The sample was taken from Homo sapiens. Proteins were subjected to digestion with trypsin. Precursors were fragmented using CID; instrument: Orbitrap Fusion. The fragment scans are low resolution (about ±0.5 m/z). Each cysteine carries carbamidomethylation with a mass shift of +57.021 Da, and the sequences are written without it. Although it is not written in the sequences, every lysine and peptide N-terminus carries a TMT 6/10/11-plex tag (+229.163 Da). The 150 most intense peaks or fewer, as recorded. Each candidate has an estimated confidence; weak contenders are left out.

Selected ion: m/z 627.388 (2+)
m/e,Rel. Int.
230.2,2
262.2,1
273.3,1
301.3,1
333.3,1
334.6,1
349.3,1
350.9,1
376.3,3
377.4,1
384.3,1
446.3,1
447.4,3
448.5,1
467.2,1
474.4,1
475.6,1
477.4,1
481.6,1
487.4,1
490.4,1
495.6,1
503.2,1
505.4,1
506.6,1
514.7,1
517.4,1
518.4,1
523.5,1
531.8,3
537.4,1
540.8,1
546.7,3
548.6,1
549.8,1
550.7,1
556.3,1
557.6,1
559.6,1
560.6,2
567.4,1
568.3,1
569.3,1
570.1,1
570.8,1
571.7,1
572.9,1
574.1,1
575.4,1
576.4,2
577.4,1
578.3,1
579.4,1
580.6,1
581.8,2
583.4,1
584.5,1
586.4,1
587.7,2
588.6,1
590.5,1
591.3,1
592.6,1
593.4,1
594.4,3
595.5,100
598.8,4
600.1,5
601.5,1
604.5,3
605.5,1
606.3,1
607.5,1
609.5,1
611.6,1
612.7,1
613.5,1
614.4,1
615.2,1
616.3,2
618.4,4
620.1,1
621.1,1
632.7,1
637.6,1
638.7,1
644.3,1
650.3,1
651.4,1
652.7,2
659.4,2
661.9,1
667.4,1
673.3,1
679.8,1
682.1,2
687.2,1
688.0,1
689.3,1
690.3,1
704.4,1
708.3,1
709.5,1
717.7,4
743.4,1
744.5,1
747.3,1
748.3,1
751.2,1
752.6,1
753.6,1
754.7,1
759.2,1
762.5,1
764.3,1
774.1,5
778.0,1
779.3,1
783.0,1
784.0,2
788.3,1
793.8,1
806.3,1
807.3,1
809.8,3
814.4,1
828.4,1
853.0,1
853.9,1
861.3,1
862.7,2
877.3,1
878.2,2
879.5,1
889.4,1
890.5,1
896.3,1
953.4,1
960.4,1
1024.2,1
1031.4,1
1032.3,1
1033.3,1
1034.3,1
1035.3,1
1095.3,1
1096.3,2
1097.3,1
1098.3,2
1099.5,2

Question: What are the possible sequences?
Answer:
* AM[Oxidation]FLVAK 99%

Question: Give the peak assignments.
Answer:
m/z 376.3: y1+
m/z 447.4: y2+
m/z 546.7: y3+
m/z 595.5: b3+
m/z 448.5: y2+ M+1

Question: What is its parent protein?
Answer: Anaphase-promoting complex subunit 5 (ANAPC5, Q9UJX4), residues 663 to 669.